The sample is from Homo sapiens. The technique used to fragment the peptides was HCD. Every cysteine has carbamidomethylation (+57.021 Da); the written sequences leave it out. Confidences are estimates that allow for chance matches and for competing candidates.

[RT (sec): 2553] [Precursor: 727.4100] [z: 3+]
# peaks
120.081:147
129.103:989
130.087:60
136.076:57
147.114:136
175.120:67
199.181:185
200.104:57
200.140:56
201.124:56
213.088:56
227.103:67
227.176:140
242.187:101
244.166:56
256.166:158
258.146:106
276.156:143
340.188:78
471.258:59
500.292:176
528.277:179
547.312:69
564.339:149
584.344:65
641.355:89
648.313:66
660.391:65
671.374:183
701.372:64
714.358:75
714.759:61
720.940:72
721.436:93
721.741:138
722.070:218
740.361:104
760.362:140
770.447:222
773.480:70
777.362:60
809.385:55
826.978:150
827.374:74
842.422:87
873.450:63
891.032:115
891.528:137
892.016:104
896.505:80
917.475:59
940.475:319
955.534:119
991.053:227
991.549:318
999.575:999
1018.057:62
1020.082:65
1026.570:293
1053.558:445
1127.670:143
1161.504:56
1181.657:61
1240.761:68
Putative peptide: KAAGAEPDSILKPELLSAIEK
Estimated probability: 99%
Modified residues: none | Chemical formula: C97H166N24O32 | Theoretical neutral mass: 2179.2100 Da | Explained intensity: 75% | Measured neutral mass: 2179.208 Da
Fragment matches: 147.114 (y1) | 276.156 (y2) | 547.312 (y5) | 660.391 (y6) | 773.480 (y7) | 999.575 (y9) | 500.292 (y9^2+) | 1127.670 (y10) | 564.339 (y10^2+) | 1240.761 (y11) | 720.940 (y13^2+) | 826.978 (y15^2+) | 955.534 (y18^2+) | 991.053 (y19^2+) | 1026.570 (y20^2+) | 200.140 (b2) | 528.277 (b6) | 740.361 (b8) | 940.475 (b10) | 1053.558 (b11) | 1181.657 (b12) | 896.505 (b18^2+) | 129.103 (y1-H2O) | 130.087 (y1-NH3) | 258.146 (y2-H2O) | 1018.057 (y20-NH3^2+) | 809.385 (b9-H2O) | 721.741 (parent-NH3^3+) | 199.181 (internal IL-CO) | 200.104 (internal AAG) | 201.124 (internal SI) | 213.088 (internal PD) | 227.103 (internal EP) | 227.176 (internal IL) | 242.187 (internal LK) | 340.188 (internal PEL) | 721.436 (y13^2+ iso1) | 722.070 (parent-NH3^3+ iso1) | 991.549 (y19^2+ iso1)